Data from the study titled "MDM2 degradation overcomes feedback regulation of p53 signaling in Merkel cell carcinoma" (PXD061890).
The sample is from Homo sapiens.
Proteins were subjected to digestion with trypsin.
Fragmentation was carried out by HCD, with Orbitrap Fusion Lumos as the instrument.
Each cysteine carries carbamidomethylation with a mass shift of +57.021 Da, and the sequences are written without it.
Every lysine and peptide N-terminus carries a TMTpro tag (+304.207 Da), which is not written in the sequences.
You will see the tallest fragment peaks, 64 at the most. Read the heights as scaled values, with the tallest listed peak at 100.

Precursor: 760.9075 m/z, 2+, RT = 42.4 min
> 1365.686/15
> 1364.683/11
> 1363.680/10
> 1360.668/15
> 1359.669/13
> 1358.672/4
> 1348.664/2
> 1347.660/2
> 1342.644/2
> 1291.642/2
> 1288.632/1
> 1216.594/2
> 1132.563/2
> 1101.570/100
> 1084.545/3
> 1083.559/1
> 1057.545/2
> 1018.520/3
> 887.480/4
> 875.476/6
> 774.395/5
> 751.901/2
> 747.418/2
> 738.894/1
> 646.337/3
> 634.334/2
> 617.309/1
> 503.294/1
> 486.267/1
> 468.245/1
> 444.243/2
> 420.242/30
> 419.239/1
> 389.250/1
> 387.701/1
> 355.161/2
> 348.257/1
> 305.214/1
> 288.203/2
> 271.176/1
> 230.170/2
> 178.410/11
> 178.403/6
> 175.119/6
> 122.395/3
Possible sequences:
  DPEQLMNTLR, 99%
Modifications: only the fixed ones | Elemental formula: C58[13C]7H110N16[15N]2O21S | Calculated monoisotopic mass: 1519.7989 Da | Backbone bonds with an ion: 8 of 9 | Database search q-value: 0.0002
Explained peaks: 175.12 -> y1, 288.20 -> y2, 389.25 -> y3, 503.29 -> y4, 634.33 -> y5, 747.42 -> y6, 875.48 -> y7, 1101.57 -> y9, 420.24 -> b1, 646.34 -> b3, 774.40 -> b4, 887.48 -> b5, 1018.52 -> b6, 1132.56 -> b7, 271.18 -> y2-NH3, 486.27 -> y4-NH3, 617.31 -> y5-NH3, 1083.56 -> y9-H2O, 1084.55 -> y9-NH3, 1216.59 -> b8-NH3, 751.90 -> p-H2O++, 355.16 -> int. PEQ, 468.25 -> int. PEQL, 305.21 -> intact tag